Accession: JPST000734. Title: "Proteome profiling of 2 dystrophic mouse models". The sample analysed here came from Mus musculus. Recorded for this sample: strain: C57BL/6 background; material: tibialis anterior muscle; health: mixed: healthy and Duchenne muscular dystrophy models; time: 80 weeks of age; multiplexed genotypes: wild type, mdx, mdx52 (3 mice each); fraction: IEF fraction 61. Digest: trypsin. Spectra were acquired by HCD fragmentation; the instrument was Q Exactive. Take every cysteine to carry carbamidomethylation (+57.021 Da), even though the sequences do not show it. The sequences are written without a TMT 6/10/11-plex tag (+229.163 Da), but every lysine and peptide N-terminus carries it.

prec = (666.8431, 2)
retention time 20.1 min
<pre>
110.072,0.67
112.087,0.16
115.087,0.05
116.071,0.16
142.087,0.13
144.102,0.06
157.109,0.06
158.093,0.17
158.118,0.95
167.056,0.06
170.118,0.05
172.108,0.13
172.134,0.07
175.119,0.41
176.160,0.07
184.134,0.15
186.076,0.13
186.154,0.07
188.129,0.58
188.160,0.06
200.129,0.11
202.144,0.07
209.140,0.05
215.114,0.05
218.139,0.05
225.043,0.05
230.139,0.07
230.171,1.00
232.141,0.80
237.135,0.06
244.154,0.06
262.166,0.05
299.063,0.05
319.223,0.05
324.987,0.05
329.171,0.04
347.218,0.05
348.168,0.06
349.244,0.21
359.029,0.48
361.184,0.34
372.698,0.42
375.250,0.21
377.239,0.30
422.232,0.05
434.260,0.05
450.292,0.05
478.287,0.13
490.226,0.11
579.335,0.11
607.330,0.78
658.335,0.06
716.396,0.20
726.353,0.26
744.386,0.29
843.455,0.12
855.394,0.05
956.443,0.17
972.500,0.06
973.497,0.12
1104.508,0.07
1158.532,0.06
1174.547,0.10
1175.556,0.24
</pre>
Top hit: FTEHVEEGR
Assignment confidence: 0.99
PTMs: only the fixed ones | Monoisotopic mass: 1331.6673 Da | Backbone bonds with an ion: 8 of 8 | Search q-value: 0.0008 | Protein: Flavin-containing monooxygenase 1 (Fmo1, P50285) | Protein positions: 43-51 | Organism: Mus musculus | Observed mass: 1331.672 Da
Peak annotations:
imm(H) 110.072
imm(R-NH3) 112.087
y1-H2O+ 157.109
y1-NH3+ 158.093
y1+ 175.119
internal-HV-CO 209.140
y2-NH3+ 215.114
cleaved tag 230.171
y2+ 232.141
internal-HV 237.135
a1+ 349.244
y3+ 361.184
b4++ 372.698
b1+ 377.239
b5++ 422.232
a2+ 450.292
b2+ 478.287
y4+ 490.226
a3+ 579.335
b3+ 607.330
prec-NH3++ 658.335
a4+ 716.396
y6+ 726.353
b4+ 744.386
b5+ 843.455
y7+ 855.394
y8+ 956.443
b6+ 972.500